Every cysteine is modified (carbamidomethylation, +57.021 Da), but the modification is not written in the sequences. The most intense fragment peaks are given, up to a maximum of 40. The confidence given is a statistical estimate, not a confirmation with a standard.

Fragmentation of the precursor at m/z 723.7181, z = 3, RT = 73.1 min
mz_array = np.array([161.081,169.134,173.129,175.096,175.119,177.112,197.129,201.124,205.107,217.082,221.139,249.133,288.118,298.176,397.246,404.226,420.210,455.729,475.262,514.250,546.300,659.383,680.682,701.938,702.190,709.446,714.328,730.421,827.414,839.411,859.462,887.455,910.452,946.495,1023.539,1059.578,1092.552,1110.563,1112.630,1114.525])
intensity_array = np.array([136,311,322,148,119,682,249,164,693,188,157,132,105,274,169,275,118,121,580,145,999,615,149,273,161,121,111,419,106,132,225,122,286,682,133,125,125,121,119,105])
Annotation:
y5 546.300
y9 946.495
y6 659.383
y4 475.262
y7 730.421
a2 173.129
PV-CO internal 169.134
y3 404.226
b3 298.176
PV internal 197.129
y8 859.462
SE internal 217.082
b4 397.246
b2 201.124
PSTID internal 514.250
y10 1059.578
b11-H2O 1092.552
b11 1110.563
y1 175.119
SEA internal 288.118
Plausible peptides:
1. SLPVPSTIDEAISEAIAATQR: very strong
Chemical formula: C93H157N25O34 | Mass error: -0.0 ppm | Intensity explained: 61% | Backbone bonds with an ion: 12 of 20 | Protein's organism: Synechocystis sp.

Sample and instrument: Organism(s): Synechocystis sp. PCC 6803 substr. GT-I. Recorded for this sample: strain: PCC 6803 substrain GT-I; material: cells; medium: BG-11; setting: turbidostat photobioreactor, artificial day-night light regime, 7% CO2. Protein digestion was performed with trypsin. MS instrument: Q Exactive HF | fragmentation: HCD.